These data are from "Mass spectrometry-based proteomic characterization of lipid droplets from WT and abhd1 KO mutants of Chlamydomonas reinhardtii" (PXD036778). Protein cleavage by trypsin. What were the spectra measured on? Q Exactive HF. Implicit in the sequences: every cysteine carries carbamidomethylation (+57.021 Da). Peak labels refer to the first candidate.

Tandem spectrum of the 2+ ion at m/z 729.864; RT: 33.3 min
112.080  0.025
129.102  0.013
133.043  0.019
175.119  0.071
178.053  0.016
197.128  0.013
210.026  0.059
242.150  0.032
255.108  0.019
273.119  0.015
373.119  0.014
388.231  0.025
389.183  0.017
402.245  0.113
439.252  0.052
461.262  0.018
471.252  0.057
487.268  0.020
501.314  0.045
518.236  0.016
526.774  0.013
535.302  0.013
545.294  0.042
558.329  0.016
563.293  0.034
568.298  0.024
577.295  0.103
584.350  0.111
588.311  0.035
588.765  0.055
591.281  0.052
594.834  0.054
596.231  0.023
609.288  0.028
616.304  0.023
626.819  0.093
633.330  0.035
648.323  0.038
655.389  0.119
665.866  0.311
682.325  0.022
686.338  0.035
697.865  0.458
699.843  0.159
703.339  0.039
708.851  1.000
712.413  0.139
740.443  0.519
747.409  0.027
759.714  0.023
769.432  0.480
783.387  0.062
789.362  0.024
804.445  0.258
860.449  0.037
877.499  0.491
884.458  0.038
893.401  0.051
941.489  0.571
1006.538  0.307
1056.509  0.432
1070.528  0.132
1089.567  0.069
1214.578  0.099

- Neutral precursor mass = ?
  In daltons, 1457.713, from (m/z − 1.00728) × 2.

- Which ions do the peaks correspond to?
  y1 +R (175.12) | y4 +AAA (388.23) | y5 +L (501.31) | y7 +VM(ox) (747.41) | y8 +G (804.45) | y9 +H (941.49) | y9²⁺ (471.25) | y10 +E (1070.53) | y11²⁺ +M(ox) (609.29) | b3 +AAV (242.15) | b4 +M(ox) (389.18) | b5 +E (518.24) | y6-CH4SO (584.35) | y8-CH4SO (740.44) | y9-CH4SO (877.50) | y9-CH4SO²⁺ (439.25) | y10-CH4SO (1006.54) | y10-H2O²⁺ (526.77) | y11-CH4SO²⁺ (577.30) | precursor-CH4SO²⁺ (697.87)

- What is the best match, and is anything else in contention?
  AAVM(ox)EHGVM(ox)LAAAR
Reliability: 99%

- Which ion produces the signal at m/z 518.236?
  The signal at m/z 518.236 is annotated b5: the first 5 residues (AAVME), charge 1+.

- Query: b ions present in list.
  b3, b4 and b5.